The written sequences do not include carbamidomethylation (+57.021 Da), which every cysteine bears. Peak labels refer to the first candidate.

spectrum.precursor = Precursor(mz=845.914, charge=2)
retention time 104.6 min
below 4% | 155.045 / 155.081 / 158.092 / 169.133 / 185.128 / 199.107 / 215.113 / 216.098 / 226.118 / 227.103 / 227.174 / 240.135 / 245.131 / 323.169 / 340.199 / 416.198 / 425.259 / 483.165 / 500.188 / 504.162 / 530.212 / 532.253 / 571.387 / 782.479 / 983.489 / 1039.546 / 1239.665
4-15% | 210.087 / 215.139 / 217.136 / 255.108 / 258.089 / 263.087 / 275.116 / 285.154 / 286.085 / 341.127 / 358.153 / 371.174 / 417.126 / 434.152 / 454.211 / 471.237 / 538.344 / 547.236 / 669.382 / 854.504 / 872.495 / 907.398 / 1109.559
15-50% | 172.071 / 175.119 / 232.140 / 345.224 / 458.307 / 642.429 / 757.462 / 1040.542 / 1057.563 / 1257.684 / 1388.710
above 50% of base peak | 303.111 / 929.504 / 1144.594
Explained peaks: 175.119 = y1 +R | 232.140 = y2 +G | 345.224 = y3 +L | 458.307 = y4 +L | 571.387 = y5 +I | 642.429 = y6 +A | 757.462 = y7 +D | 929.504 = y9 +GD | 1057.563 = y10 +Q | 1144.594 = y11 +S | 1257.684 = y12 +L | 1388.710 = y13 +M | 172.071 = b2 +GN | 303.111 = b3 +M | 434.152 = b4 +M | 547.236 = b5 +L | 158.092 = y1-NH3 | 215.113 = y2-NH3 | 1039.546 = y10-H2O | 1040.542 = y10-NH3 | 1239.665 = y12-H2O | 155.045 = b2-NH3 | 286.085 = b3-NH3 | 417.126 = b4-NH3 | 530.212 = b5-NH3 | 275.116 = a3 | 185.128 = int(AI) | 216.098 = int(SQ) | 217.136 = int(ML-CO) | 227.174 = int(IL) | 245.131 = int(ML) | 263.087 = int(MM)
First choice: GNMMLSQGDDAILLGR, 99%
Modifications: none
Theoretical neutral mass: 1689.8178 Da
Explained intensity: 78%
Bond coverage: 13 of 15
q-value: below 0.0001

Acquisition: Species listed for the study: Alteromonas macleodii and Ruegeria pomeroyi DSS-3. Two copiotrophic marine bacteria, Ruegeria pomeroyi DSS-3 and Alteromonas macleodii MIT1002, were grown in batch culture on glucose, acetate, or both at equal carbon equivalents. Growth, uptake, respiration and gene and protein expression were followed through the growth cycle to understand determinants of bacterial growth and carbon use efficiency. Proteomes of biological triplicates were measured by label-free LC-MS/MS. Experimental condition: strain: DSS-3; material: cells; medium: acetate. Proteins were proteolysed with trypsin. These spectra were measured on Orbitrap Fusion.